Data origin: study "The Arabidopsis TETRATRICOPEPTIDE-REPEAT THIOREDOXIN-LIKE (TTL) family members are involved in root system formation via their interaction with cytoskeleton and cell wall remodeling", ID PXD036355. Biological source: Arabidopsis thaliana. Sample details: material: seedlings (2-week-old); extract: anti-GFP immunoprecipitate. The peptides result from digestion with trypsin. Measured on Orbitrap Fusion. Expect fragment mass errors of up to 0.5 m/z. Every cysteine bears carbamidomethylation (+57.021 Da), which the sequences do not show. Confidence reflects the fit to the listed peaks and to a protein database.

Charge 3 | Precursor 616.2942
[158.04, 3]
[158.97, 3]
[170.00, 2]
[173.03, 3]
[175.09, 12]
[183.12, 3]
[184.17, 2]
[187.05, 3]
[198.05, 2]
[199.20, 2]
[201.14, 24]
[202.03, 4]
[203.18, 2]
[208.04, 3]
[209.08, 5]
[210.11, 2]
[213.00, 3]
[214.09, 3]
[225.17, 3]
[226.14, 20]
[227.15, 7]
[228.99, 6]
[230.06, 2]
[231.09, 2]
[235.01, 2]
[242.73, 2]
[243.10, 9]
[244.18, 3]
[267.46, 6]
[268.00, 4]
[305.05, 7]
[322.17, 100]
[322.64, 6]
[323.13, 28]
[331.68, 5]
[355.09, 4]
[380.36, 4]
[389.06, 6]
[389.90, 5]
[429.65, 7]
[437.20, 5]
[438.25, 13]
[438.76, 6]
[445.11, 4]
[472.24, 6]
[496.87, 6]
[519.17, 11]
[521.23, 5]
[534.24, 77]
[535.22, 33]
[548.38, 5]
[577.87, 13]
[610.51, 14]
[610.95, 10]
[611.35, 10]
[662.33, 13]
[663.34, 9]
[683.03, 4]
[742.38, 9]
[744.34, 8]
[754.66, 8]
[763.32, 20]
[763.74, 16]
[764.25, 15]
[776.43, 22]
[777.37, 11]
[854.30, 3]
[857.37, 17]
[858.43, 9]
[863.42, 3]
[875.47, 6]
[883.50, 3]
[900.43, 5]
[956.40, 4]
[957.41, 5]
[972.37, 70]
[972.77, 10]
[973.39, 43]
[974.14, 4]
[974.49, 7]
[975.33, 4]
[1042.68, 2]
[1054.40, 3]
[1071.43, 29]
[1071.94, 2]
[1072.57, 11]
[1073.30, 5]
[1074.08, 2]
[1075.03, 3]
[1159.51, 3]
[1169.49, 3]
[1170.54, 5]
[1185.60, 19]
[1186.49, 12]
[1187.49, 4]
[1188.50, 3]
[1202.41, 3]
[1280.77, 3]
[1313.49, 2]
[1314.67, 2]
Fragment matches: y1-NH3 (158.04) | y1 (175.09) | a2 (201.14) | y2 (322.17) | y5²⁺ (331.68) | y3 (437.20) | y7²⁺ (438.25) | y4 (534.24) | y4 isotope (535.22) | y10²⁺ (610.95) | y5 (662.33) | b6 (742.38) | b13²⁺ (763.32) | y6 (776.43) | y6 isotope (777.37) | b7 (857.37) | b7 isotope (858.43) | y7 (875.47) | b8 (972.37) | b9 (1071.43) | b10 (1185.60) | b10 isotope (1186.49) | b11 (1313.49) | b11 isotope (1314.67)
Match: DLQRNDDDVNKPDFR
ID confidence: 0.99
Also possible: nothing close
Calculated monoisotopic mass: 1845.8606 Da | Intensity explained: 53% | Bond coverage: 10 of 14 | Measured neutral mass: 1845.861 Da